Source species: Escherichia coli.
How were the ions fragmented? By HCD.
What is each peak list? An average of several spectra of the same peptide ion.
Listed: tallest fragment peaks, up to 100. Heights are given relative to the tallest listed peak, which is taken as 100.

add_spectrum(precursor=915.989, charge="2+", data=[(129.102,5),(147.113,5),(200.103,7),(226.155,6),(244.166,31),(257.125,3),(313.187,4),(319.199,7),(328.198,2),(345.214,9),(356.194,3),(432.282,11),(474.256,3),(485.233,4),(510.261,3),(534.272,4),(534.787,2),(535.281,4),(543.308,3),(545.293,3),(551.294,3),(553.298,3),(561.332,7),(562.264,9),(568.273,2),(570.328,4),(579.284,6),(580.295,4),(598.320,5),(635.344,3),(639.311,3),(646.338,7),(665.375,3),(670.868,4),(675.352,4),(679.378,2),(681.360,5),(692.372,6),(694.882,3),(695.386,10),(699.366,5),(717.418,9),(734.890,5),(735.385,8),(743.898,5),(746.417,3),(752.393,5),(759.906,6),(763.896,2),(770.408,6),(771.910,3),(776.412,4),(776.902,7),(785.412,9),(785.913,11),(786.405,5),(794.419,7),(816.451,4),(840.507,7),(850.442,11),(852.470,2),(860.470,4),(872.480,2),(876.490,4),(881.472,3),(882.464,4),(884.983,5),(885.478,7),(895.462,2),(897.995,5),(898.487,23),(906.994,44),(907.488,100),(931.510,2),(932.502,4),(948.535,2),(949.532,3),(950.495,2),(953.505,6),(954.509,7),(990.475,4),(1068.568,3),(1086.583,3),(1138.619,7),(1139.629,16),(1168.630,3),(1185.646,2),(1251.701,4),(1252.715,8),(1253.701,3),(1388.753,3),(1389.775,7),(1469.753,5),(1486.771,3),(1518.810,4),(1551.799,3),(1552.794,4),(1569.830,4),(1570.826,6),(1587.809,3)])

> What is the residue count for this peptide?
Length: 16 residues.

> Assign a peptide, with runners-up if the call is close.
QAIEHIK[+58.0055]AHVTAETPK
Chance of being right: 0.99

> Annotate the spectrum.
129.102 -> y1-H2O, 147.113 -> y1, 200.103 -> b2, 226.155 -> y2-H2O, 244.166 -> y2, 313.187 -> b3, 328.198 -> y3-NH3, 345.214 -> y3, 474.256 -> y4, 534.787 -> b9-H2O++, 535.281 -> b9-NH3++, 545.293 -> y5, 551.294 -> a5, 562.264 -> b5-NH3, 570.328 -> y10++, 579.284 -> b5, 580.295 -> b5 M+1, 635.344 -> b11-NH3++, 646.338 -> y6, 670.868 -> b12-NH3++, 675.352 -> b6-NH3, 679.378 -> b12++, 692.372 -> b6, 695.386 -> y12++, 734.890 -> b13-H2O++, 735.385 -> b13-NH3++, 743.898 -> b13++, 759.906 -> y13++, 785.412 -> b14-H2O++, 785.913 -> b14-NH3++, 786.405 -> b14-NH3++ M+1, 794.419 -> b14++, 816.451 -> y14++, 860.470 -> b7-H2O, 882.464 -> y8, 906.994 -> precursor-H2O++, 907.488 -> precursor-NH3++, 931.510 -> b8-H2O, 932.502 -> b8-NH3, 949.532 -> b8, 953.505 -> y9, 954.509 -> y9 M+1, 1068.568 -> b9-H2O, 1086.583 -> b9, 1139.629 -> y10, 1168.630 -> b10-NH3, 1185.646 -> b10, 1252.715 -> y11, 1253.701 -> y11 M+1, 1389.775 -> y12, 1469.753 -> b13-NH3, 1486.771 -> b13, 1518.810 -> y13, 1569.830 -> b14-H2O, 1570.826 -> b14-NH3, 1587.809 -> b14

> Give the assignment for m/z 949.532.
Ion: b8. m/z: 949.532. Corresponds to the first 8 residues (QAIEHIKA), charge 1+.